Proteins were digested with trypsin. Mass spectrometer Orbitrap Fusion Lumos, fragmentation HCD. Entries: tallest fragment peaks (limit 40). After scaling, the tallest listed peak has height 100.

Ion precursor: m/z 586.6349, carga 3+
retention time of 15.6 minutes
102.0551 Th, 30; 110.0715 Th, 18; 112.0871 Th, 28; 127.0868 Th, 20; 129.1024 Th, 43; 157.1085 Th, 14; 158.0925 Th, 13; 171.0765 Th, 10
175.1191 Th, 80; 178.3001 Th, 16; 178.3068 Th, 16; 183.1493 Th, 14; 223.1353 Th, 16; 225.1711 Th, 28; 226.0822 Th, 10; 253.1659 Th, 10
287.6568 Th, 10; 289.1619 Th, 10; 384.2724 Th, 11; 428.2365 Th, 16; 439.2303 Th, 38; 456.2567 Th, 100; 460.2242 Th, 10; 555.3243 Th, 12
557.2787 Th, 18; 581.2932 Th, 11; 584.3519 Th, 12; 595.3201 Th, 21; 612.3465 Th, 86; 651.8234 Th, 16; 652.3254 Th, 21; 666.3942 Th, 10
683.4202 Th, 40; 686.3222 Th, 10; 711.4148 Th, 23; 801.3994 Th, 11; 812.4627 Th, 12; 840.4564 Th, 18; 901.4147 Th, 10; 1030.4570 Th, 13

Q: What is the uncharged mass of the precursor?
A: 1756.883 Da, i.e. (m/z − 1.00728) × 3.

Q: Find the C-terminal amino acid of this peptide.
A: R = arginine.

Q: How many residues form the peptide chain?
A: Number of residues: 15.

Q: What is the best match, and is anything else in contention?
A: RLADVGVENTEENRR
ID confidence: 99%

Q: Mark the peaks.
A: {"immonium E": 102.0551, "immonium R-NH3": 112.0871, "b2-NH3^2": 127.0868, "y1-H2O": 157.1085, "y1-NH3": 158.0925, "y1": 175.1191, "y3^2": 223.1353, "b2-NH3": 253.1659, "y4^2": 287.6568, "y3-NH3": 428.2365, "b4-NH3": 439.2303, "b4": 456.2567, "b5": 555.3243, "y4-NH3": 557.2787, "a6": 584.3519, "b6-NH3": 595.3201, "b6": 612.3465, "y11^2": 651.8234, "y11^2 M+1": 652.3254, "a7": 683.4202, "y5-NH3": 686.3222, "b7": 711.4148, "y14^2": 801.3994, "a8": 812.4627, "b8": 840.4564, "y7-NH3": 901.4147, "y8-NH3": 1030.4570}

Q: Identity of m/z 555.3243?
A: m/z 555.3243 represents b5, namely the first 5 residues (RLADV), charge 1+.

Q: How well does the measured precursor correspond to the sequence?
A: Taking 586.6345 as the calculated m/z, the error equals +0.7 ppm.